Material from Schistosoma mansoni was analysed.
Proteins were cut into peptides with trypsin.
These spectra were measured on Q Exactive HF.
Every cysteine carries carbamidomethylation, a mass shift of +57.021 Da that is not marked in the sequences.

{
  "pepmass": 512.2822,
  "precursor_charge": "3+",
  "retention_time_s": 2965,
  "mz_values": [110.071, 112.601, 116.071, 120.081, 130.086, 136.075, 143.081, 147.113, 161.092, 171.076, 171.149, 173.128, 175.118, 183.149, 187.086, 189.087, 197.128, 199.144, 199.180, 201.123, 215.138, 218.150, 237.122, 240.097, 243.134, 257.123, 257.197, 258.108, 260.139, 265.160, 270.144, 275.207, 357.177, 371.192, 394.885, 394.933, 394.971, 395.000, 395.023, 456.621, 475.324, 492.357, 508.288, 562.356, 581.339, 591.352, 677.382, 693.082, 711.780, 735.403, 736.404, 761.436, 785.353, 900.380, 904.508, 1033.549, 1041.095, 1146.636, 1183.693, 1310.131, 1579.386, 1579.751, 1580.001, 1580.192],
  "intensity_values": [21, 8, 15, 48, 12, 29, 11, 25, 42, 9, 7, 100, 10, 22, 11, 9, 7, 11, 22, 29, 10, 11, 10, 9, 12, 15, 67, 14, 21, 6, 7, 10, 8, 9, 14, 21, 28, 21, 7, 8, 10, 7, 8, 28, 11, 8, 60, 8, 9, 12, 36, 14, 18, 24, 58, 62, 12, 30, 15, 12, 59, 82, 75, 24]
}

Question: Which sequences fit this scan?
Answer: TSSIIENIDSSLKK [99%]

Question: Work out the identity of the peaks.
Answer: 130.09 is y1-NH3 | 147.11 is y1 | 161.09 is a2 | 171.08 is b2-H2O | 189.09 is b2 | 257.20 is y2-H2O | 258.11 is b3-H2O | 275.21 is y2 | 357.18 is int(IEN) | 371.19 is b4-H2O | 475.32 is y4 | 562.36 is y5 | 677.38 is y6 | 904.51 is y8 | 1033.55 is y9 | 1146.64 is y10